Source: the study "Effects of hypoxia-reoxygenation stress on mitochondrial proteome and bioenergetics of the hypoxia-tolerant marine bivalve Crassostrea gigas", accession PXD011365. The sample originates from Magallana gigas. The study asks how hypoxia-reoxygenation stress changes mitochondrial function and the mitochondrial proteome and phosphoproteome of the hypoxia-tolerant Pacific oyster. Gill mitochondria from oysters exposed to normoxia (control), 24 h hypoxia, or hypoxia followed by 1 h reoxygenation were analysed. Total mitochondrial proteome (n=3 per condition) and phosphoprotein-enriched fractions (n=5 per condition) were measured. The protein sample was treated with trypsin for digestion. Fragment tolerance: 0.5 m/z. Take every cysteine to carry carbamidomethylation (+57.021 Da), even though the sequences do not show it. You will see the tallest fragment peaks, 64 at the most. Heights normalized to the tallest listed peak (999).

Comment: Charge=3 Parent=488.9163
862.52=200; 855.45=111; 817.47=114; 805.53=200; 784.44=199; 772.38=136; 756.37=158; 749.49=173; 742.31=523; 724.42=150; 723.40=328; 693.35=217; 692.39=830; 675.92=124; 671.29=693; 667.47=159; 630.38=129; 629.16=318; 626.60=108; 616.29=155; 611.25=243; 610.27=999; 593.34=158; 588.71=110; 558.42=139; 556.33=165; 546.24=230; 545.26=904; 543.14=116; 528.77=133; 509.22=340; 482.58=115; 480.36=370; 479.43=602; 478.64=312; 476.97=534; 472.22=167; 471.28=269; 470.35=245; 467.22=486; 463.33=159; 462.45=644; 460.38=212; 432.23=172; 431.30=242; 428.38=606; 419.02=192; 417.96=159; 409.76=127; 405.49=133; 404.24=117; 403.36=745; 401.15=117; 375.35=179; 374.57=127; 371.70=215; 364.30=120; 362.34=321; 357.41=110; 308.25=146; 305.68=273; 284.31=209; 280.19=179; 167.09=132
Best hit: LDGNNDLITFSQK, probability 0.99
Modified residues: none; Calculated monoisotopic mass: 1463.7256 Da; Error: +1.0 ppm; Intensity explained: 24%; Protein: Isocitrate dehydrogenase [NADP] (Q5QGY7); Protein positions: 387-399
Fragment matches: 362.34 [y6^2+] | 371.70 [b7^2+] | 428.38 [b8^2+] | 478.64 [b9^2+] | 509.22 [y4] | 610.27 [y5] | 629.16 [b6] | 723.40 [y6] | 724.42 [y6 M+1] | 742.31 [b7] | 855.45 [b8]